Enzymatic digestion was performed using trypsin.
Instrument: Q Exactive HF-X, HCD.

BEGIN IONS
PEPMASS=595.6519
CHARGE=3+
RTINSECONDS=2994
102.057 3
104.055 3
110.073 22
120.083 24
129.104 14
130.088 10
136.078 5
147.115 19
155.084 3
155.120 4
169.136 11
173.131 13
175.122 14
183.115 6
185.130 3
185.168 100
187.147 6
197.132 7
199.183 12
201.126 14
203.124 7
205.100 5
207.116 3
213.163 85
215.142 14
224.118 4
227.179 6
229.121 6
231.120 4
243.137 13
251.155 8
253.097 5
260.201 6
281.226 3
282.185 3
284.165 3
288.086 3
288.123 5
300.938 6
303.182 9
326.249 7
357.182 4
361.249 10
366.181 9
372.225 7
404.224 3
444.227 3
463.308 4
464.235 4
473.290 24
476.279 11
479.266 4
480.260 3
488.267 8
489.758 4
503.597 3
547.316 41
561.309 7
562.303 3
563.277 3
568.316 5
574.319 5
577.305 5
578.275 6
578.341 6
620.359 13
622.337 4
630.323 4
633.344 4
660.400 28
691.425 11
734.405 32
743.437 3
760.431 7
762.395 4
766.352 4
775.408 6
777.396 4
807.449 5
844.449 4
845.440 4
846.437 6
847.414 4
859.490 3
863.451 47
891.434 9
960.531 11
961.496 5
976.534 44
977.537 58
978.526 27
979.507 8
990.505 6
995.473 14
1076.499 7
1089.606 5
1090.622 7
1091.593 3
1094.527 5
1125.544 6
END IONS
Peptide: LVLHDIN(deam)GDM(ox)LADTLK
Est. probability: 99%
Modified residues: deamidation on N7 and oxidation on M10
Elemental formula: C77H129N19O27S
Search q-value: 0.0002
Assigned peaks: 147.12 = y1 +K; 260.20 = y2 +L; 361.25 = y3 +T; 476.28 = y4 +D; 547.32 = y5 +A; 660.40 = y6 +L; 807.45 = y7 +M(ox); 404.22 = y7^2+; 1094.53 = y10 +N(deam)GD; 213.16 = b2 +LV; 326.25 = b3 +L; 463.31 = b4 +H; 578.34 = b5 +D; 691.43 = b6 +I; 489.76 = b9^2+ +N(deam)GD; 1125.54 = b10 +M(ox); 563.28 = b10^2+; 129.10 = y1-18; 130.09 = y1-17; 743.44 = y7-64; 372.23 = y7-64^2+; 1076.50 = y10-18; 185.17 = a2; 574.32 = parent-64^3+; 288.09 = internal-N(deam)GD; 288.12 = internal-ADT; 366.18 = internal-LHD; 479.27 = internal-LHDI; 104.06 = M immonium; 110.07 = H immonium